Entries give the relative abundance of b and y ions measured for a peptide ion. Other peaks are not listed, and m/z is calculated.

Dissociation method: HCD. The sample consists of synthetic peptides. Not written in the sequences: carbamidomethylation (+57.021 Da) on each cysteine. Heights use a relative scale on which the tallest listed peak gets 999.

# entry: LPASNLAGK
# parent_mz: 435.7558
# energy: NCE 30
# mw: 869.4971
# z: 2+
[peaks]
147.113=79 y1|204.134=49 y2|211.144=55 b2|
275.171=27 y3|282.181=17 b3|379.214=999 y8++|
483.256=31 b5|502.298=24 y5|589.330=128 y6|
660.367=264 y7|757.420=239 y8
$$$$

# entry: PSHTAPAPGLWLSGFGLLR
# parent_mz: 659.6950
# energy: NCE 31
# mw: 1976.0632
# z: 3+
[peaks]
175.119=47 y1|288.203=22 y2|322.151=12 b3|
331.666=12 b7++|380.193=21 b8++|401.287=15 y3|
408.704=145 b9++|423.199=29 b4|431.761=11 y8++|
458.309=102 y4|465.246=130 b10++|494.236=102 b5|
524.801=17 y9++|558.285=210 b11++|591.289=8 b6|
605.377=100 y5|614.827=61 b12++|658.380=79 y12++|
662.326=48 b7|749.430=999 y7|816.400=189 b9|
862.515=443 y8|929.484=490 b10|1048.594=184 y9|
1115.563=131 b11|1161.678=10 y10|1218.699=23 y11|
1315.752=10 y12
$$$$

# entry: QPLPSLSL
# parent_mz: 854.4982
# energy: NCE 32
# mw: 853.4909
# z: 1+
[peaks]
219.134=168 y2|226.119=161 b2|332.218=110 y3|
339.203=746 b3|436.255=24 b4|516.303=999 y5|
523.287=28 b5|629.387=180 y6|636.372=22 b6|
723.404=189 b7|726.440=25 y7
$$$$

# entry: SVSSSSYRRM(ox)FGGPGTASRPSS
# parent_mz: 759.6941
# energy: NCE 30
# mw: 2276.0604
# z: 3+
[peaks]
187.108=935 b2|274.140=582 b3|290.135=999 y3|
430.217=460 y9++|505.754=367 b9++|533.268=251 y5|
579.272=273 b10++|604.305=397 y6|634.290=253 y13++|
859.427=553 y9|916.448=318 y10|973.470=454 y11|
994.474=593 b19++
$$$$

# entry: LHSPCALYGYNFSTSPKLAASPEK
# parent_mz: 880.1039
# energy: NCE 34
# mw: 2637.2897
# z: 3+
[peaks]
147.113=95 y1|251.150=999 b2|276.155=35 y2|
338.182=408 b3|373.208=224 y3|460.240=130 y4|
470.777=37 y9++|500.239=21 b9++|531.277=70 y5|
602.314=110 y6|608.333=21 y12++|666.303=50 b6|
681.867=30 y13++|715.398=70 y7|779.387=79 b7|
820.420=17 y15++|848.931=31 y16++|930.462=55 y17++|
940.546=229 y9|942.450=39 b8|999.472=57 b9|
1027.578=93 y10|1128.626=61 y11|1151.065=30 y21++|
1162.535=33 b10|1215.658=144 y12|1276.578=28 b11|
1362.726=61 y13|1476.769=69 y14|1639.833=17 y15|
1696.854=88 y16|1859.917=40 y17
$$$$

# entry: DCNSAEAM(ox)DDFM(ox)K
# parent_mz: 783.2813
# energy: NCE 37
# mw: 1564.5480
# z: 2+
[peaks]
147.113=144 y1|276.065=999 b2|294.148=313 y2|
390.108=142 b3|441.217=257 y3|477.140=145 b4|
556.244=216 y4|671.271=215 y5|818.306=79 y6|
889.343=182 y7|1018.386=94 y8|1089.423=86 y9|
1176.455=55 y10
$$$$

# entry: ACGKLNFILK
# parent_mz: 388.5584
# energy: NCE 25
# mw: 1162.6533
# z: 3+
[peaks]
147.113=253 y1|187.144=3 y3++|209.099=2 b4++|
232.075=144 b2|260.197=245 y2|260.678=15 y4++|
289.096=8 b3|317.700=1 y5++|322.663=3 b6++|
373.281=93 y3|374.242=7 y6++|396.197=15 b7++|
417.191=8 b4|438.289=63 y7++|452.739=3 b8++|
466.800=778 y8++|520.349=101 y4|530.276=26 b5|
546.815=999 y9++|634.392=120 y5|644.318=23 b6|
747.476=270 y6|791.387=65 b7|875.571=14 y7|
904.471=18 b8|932.593=11 y8
$$$$

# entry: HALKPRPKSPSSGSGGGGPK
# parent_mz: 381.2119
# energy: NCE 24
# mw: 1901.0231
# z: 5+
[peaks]
147.113=151 y1|151.097=94 y3++|179.608=276 y4++|
208.119=291 y5++|209.103=173 b2|236.629=86 y6++|
244.166=522 y2|301.187=451 y3|358.208=999 y4|
415.230=598 y5|448.590=274 b13+++|472.251=620 y6|
477.600=187 b14+++|484.923=101 y16+++|496.607=343 b15+++|
515.615=179 b16+++
$$$$

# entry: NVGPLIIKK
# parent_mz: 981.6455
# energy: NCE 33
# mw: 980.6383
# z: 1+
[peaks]
214.119=161 b2|275.208=319 y2|368.193=121 b4|
388.292=591 y3|481.277=648 b5|501.376=413 y4|
594.361=999 b6|707.445=462 b7|711.513=322 y6|
768.534=924 y7|867.603=221 y8
$$$$